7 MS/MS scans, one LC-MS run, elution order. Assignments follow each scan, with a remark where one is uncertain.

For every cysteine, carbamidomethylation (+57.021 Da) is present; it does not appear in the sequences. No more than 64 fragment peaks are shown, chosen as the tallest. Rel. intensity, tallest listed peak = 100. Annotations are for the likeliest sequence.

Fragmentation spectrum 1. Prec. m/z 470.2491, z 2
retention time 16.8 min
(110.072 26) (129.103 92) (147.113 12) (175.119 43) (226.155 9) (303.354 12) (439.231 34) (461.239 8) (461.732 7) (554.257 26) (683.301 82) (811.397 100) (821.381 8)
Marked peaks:
175.119  y1
439.231  y3
554.257  y4
683.301  y5
811.397  y6
461.239  precursor-18(2+)
461.732  precursor-17(2+)
Top candidate: KKEDTYR, probability 98%

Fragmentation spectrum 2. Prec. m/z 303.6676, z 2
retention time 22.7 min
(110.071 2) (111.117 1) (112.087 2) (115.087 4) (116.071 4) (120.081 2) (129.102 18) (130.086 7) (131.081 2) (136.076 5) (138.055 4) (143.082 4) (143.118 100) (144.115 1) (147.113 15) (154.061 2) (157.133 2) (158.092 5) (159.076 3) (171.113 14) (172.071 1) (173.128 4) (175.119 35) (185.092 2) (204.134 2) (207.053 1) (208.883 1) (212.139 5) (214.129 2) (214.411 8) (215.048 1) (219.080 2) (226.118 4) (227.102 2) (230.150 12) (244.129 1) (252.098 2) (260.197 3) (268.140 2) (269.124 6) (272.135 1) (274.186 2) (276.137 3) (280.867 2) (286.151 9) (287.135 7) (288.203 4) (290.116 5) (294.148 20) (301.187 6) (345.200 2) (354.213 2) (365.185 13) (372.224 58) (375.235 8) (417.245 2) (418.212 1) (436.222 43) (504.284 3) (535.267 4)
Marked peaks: no assignments
Top candidate: no peptide assigned

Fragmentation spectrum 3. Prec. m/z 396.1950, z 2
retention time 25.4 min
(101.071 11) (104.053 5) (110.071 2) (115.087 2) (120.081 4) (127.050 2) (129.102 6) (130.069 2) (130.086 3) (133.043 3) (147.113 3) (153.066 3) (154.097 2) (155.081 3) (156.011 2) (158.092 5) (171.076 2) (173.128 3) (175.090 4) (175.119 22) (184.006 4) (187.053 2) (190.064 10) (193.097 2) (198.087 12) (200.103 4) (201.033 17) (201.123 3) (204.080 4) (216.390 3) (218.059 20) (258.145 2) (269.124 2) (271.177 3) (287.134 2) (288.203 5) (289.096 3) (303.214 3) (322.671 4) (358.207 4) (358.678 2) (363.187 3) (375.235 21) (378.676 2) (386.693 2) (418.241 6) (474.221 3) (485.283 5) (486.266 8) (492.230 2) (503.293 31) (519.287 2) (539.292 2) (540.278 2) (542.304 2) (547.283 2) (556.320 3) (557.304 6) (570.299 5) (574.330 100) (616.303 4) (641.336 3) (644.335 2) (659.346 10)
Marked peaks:
175.119  y1
288.203  y2
375.235  y3
503.293  y4
574.330  y5
218.059  b2
289.096  b3
158.092  y1-17
271.177  y2-17
358.207  y3-17
485.283  y4-18
486.266  y4-17
556.320  y5-18
557.304  y5-17
358.678  y6-18(2+)
190.064  a2
173.128  SL-28 internal
200.103  AQ internal
201.123  SL internal
269.124  AQS-18 internal
287.134  AQS internal
101.071  imm(Q)
133.043  imm(C(cam))
Top candidate: GCAQSLR, probability 90%

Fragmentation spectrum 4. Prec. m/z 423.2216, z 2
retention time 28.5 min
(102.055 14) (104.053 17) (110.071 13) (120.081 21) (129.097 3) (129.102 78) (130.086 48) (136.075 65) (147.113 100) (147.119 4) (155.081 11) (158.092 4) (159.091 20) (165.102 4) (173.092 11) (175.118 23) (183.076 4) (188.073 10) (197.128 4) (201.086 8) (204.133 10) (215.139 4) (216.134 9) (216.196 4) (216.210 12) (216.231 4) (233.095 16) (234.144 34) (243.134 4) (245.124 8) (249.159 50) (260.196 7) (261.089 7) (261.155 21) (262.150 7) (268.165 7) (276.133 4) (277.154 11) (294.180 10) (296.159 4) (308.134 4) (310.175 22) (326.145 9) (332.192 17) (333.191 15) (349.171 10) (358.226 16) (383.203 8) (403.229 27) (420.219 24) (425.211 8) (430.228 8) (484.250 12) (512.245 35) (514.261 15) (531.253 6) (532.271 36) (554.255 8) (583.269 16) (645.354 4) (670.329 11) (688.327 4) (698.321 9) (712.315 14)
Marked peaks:
147.113  y1
204.133  y2
261.155  y3
332.192  y4
403.229  y5
532.271  y6
645.354  y7
201.086  b2
129.102  y1-18
130.086  y1-17
514.261  y6-18
183.076  b2-18
296.159  b3-18
102.055  a1
173.092  a2
Top candidate: EAIEAAGGK, probability 99%

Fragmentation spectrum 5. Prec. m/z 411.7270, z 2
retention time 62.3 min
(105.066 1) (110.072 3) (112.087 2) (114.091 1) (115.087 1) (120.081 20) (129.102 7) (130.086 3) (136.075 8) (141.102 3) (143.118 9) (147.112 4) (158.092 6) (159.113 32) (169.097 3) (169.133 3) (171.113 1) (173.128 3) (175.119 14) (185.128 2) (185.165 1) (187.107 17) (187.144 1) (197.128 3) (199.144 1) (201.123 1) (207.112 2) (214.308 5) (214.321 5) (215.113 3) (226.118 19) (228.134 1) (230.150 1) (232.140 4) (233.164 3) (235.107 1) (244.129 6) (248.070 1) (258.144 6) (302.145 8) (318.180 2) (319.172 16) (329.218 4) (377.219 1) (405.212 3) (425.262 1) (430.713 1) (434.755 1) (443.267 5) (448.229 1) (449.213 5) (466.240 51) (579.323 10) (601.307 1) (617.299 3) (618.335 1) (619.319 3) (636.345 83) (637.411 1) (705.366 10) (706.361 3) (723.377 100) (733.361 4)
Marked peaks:
175.119  y1
232.140  y2
319.172  y3
466.240  y4
579.323  y5
636.345  y6
723.377  y7
187.107  b2
244.129  b3
158.092  y1-17
215.113  y2-17
302.145  y3-17
448.229  y4-18
449.213  y4-17
618.335  y6-18
619.319  y6-17
705.366  y7-18
169.097  b2-18
226.118  b3-18
159.113  a2
143.118  GL-28 internal
171.113  GL internal
207.112  FS-28 internal
235.107  FS internal
258.144  SGL internal
318.180  GLF internal
405.212  SGLF internal
112.087  imm(R-17)
120.081  imm(F)
Top candidate: VSGLFSGR, probability 98%

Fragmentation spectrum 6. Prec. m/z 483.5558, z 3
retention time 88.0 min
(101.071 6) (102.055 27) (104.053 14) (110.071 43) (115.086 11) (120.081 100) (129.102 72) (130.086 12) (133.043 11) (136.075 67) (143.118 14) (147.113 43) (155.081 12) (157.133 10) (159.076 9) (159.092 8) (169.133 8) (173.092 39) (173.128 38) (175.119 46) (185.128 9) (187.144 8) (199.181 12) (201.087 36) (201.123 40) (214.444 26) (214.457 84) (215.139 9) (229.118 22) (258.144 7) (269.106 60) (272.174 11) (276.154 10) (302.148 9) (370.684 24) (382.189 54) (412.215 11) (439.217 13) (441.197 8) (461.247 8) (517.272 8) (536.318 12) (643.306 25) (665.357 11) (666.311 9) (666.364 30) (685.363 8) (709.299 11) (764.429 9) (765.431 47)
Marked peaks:
147.113  y1
276.154  y2
439.217  y3
643.306  y5
370.684  y6(2+)
269.106  b2
382.189  b3
709.299  b6
129.102  y1-18
130.086  y1-17
258.144  y2-18
302.148  PGF internal
441.197  IPDD internal
102.055  imm(E)
104.053  imm(M)
110.071  imm(H)
120.081  imm(F)
136.075  imm(Y)
Top candidate: MHIPDDPGFYEK, probability 95%

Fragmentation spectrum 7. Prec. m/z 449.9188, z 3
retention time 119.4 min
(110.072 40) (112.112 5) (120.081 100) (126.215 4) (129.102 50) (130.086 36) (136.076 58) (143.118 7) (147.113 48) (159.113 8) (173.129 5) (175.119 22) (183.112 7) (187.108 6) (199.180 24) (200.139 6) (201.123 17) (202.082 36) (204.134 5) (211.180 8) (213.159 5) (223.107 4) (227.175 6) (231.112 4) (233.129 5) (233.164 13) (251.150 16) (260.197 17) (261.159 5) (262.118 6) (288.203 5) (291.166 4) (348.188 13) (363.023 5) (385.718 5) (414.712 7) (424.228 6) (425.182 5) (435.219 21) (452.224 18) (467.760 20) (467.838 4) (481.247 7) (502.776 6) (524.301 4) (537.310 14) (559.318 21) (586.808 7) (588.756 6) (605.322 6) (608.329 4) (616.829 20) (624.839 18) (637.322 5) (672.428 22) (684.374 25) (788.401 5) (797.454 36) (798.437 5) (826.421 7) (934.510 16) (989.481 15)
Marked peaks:
147.113  y1
260.197  y2
537.310  y4
684.374  y5
797.454  y6
934.510  y7
467.760  y7(2+)
524.301  y8(2+)
624.839  y10(2+)
187.108  b2
129.102  y1-18
130.086  y1-17
159.113  a2
202.082  SN internal
233.164  LF-28 internal
251.150  LH internal
261.159  LF internal
262.118  FN internal
425.182  FNY internal
452.224  SNLH internal
110.072  imm(H)
120.081  imm(F)
136.076  imm(Y)
Top candidate: VSNLHLFNYLK, probability 99%

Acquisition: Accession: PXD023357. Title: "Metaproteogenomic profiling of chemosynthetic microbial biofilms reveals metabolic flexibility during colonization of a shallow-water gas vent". Enzymatic digestion was performed using trypsin.